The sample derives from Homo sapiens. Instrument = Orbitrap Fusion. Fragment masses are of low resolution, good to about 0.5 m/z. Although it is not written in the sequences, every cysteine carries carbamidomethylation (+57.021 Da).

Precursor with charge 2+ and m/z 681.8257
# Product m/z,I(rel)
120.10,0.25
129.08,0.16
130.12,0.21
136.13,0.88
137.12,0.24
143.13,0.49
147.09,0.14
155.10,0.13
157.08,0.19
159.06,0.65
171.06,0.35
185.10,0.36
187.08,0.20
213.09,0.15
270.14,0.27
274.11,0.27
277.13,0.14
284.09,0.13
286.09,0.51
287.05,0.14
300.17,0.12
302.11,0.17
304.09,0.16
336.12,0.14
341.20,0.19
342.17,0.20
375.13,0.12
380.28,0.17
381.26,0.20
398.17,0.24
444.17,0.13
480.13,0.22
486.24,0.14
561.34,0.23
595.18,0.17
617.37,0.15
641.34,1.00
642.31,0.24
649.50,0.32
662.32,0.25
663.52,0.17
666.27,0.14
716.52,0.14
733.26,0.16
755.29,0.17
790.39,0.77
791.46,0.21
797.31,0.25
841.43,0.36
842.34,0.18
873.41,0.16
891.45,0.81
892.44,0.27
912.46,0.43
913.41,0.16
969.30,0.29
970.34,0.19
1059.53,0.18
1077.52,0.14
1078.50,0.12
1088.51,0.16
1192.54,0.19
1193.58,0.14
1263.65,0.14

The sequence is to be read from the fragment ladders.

Converting the precursor at m/z 681.8257 (2+) to neutral mass gives 1361.637 Da.

We read the y series from the C-terminus, starting from water plus a proton (19.018):
y? 155.10: +136.08 = residues not identified by this step
y? 270.14: +115.04 = D
y? 398.17: +128.03 = K/Q
y? 561.34: +163.17 = Y
y? 662.32: +100.98 = T
y? 733.26: +70.94 = A
y? 790.39: +57.13 = G
y? 891.45: +101.06 = T
y? 1077.52: +186.07 = W
y? 1192.54: +115.02 = D
y? 1263.65: +71.11 = A
Remaining mass between the last y ion and MH+: 98.99 = V

b-ion series, N-terminus onward, starting at 1.007 (a proton):
b2 171.06: +170.05 = a gap that fits A + V, or G + L/I (order open)
b3 286.09: +115.03 = D

Sequence with mass gaps: VADWTGATY(K/Q)D(136.08 Da).

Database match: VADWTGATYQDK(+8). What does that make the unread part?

K(+8) weighs 136.109, for the gap of 136.08.
Peptide mass: 1361.634 Da (calculated).

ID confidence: near certain
Matched peaks: 155.10 -> y1, 270.14 -> y2, 398.17 -> y3, 561.34 -> y4, 662.32 -> y5, 733.26 -> y6, 790.39 -> y7, 891.45 -> y8, 1077.52 -> y9, 1192.54 -> y10, 1263.65 -> y11, 171.06 -> b2, 286.09 -> b3, 873.41 -> y8-18, 1059.53 -> y9-18, 143.13 -> a2, 444.17 -> a4, 136.13 -> imm Y, 159.06 -> imm W, 791.46 -> y7 M+1, 892.44 -> y8 M+1, 1078.50 -> y9 M+1, 1193.58 -> y10 M+1